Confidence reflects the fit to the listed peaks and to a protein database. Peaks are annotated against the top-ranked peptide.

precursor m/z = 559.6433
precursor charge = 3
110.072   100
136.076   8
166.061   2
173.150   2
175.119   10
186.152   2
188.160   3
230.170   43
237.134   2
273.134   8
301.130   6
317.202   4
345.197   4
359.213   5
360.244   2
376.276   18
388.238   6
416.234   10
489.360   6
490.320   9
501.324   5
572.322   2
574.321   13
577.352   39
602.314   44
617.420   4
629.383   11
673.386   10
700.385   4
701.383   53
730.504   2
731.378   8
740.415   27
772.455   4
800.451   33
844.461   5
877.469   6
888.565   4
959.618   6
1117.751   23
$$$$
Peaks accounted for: 110.072 [imm. H]; 136.076 [imm. Y]; 230.170 [whole tag]; 237.134 [internal VH]; 273.134 [internal HY-CO]; 301.130 [internal HY]; 359.213 [b1]; 376.276 [y1]; 388.238 [a2]; 416.234 [b2]; 490.320 [y2]; 574.321 [a3]; 577.352 [y3]; 602.314 [b3]; 673.386 [a4]; 701.383 [b4]; 740.415 [y4]; 772.455 [a5]; 800.451 [b5]; 877.469 [y5]
Suggested sequence: [TMT6plex]-EGWVVHYSNK[TMT6plex] [99%]
PTMs: a TMT 6/10/11-plex tag on the N-terminus and a TMT 6/10/11-plex tag on K10
Formula: C72[13C]8H119N17[15N]2O20
Calculated mass: 1675.9088 Da
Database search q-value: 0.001
Source protein: Serine/threonine-protein kinase D2 (PRKD2, Q9BZL6)
Protein positions: 401-410

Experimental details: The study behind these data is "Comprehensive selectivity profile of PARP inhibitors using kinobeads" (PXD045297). The sample was sourced from Homo sapiens. Cleaved with trypsin.